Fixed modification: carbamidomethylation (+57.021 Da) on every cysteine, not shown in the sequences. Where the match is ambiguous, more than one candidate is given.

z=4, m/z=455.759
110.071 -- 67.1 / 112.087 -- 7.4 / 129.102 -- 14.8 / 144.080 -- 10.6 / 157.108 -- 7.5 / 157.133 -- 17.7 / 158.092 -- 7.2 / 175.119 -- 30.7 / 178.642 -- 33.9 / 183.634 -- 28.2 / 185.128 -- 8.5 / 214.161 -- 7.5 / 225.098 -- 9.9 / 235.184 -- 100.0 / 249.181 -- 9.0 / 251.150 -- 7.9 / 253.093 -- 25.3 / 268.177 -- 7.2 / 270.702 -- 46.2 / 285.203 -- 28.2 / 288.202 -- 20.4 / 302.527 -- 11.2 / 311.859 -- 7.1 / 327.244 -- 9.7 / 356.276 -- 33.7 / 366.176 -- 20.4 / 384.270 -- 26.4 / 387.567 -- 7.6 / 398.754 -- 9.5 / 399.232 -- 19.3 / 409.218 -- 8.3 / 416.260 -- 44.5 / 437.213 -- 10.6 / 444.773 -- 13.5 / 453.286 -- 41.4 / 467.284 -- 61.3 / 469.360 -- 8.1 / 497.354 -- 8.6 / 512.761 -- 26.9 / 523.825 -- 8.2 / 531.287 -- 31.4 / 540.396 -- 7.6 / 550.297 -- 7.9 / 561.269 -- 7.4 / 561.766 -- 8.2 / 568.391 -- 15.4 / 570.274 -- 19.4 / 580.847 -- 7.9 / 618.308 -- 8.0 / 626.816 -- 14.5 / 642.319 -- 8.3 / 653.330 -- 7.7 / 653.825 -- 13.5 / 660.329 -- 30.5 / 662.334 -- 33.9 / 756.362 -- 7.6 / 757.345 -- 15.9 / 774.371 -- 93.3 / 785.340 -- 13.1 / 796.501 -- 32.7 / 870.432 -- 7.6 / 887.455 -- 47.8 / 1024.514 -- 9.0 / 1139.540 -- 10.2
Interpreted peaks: 110.071 is imm H; 112.087 is imm R-NH3; 157.108 is y1-H2O; 157.133 is LA-CO internal; 158.092 is y1-NH3; 175.119 is y1; 183.634 is b3-H2O^2; 185.128 is LA internal; 225.098 is DH-CO internal; 249.181 is b4^2; 251.150 is HL internal; 253.093 is DH internal; 268.177 is b2-NH3; 285.203 is b2; 288.202 is y2; 311.859 is b8^3; 356.276 is a3; 366.176 is IDH internal; 384.270 is b3; 387.567 is b10^3; 398.754 is b7^2; 399.232 is y3-NH3; 416.260 is y3; 437.213 is AIDH internal; 467.284 is b8^2; 469.360 is a4; 497.354 is b4; 512.761 is y8^2; 523.825 is b9^2; 531.287 is y4; 540.396 is a5; 561.269 is y9-H2O^2; 561.766 is y9-NH3^2; 568.391 is b5; 570.274 is y9^2; 580.847 is b10^2; 618.308 is y10-NH3^2; 626.816 is y10^2; 642.319 is y5-H2O; 653.330 is y11-H2O^2; 653.825 is y11-NH3^2; 660.329 is y5; 662.334 is y11^2; 756.362 is y6-H2O; 757.345 is y6-NH3; 774.371 is y6; 796.501 is b7; 870.432 is y7-NH3; 887.455 is y7; 1024.514 is y8; 1139.540 is y9
Putative IDs:
* RKVLAIDHLNEDQLR	confident
Modifications: none | Formula: C78H134N26O24 | Monoisotopic mass: 1819.0064 Da | Intensity explained: 76% | Bonds covered: 13 of 14 | Protein: Troponin T, cardiac muscle (TNNT2, P45379) | Protein positions: 226-240 | Measured neutral mass: 1819.007 Da

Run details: The biological source of the sample is Homo sapiens. Sample conditions: material: right atrium biopsy; clinical group: mitral valve regurgitation; fraction: 3. Enzyme: trypsin. Run on Q Exactive, fragmented with HCD.